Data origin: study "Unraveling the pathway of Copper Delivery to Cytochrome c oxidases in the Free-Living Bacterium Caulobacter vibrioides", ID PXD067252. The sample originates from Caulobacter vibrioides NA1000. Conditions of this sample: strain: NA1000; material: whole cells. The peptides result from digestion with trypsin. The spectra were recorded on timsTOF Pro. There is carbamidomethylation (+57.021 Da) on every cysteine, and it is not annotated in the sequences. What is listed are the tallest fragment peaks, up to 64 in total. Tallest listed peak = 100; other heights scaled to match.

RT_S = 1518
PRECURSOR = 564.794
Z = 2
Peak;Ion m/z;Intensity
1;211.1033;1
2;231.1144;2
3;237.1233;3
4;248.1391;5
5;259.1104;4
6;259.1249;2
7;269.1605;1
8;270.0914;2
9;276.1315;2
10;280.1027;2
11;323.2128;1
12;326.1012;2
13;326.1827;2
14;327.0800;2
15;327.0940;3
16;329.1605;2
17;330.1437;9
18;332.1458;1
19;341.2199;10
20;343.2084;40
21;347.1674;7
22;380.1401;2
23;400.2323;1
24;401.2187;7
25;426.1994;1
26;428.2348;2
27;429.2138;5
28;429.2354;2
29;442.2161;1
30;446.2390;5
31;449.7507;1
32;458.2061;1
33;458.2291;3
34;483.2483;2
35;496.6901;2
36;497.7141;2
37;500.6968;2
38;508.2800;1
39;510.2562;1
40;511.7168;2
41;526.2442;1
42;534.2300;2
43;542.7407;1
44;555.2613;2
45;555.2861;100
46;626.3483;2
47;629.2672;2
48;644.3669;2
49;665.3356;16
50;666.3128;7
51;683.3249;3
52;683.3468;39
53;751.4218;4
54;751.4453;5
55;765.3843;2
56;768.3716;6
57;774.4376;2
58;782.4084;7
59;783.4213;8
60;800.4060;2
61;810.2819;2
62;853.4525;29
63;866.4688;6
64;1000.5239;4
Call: QFAVQPDPAR
Match confidence: 0.99
Chemical formula: C50H77N15O15; Matched intensity: 74%; Source protein: AcrB-family cation/multidrug efflux pump (CCNA_02809, A0A0H3CBK5); Protein positions: 217-226; Protein's organism: Caulobacter vibrioides; Observed mass: 1127.573 Da
Ions assigned:
248.14 a2
259.11 b2-NH3
276.13 b2
326.18 y3-NH3
329.16 b3-H2O
330.14 b3-NH3
343.21 y3
347.17 b3
428.23 b4-H2O
429.21 b4-NH3
446.24 b4
458.23 y4
555.29 y5
665.34 y6-H2O
666.31 y6-NH3
683.35 y6
765.38 y7-NH3
768.37 b7-H2O
782.41 y7
853.45 y8
1000.52 y9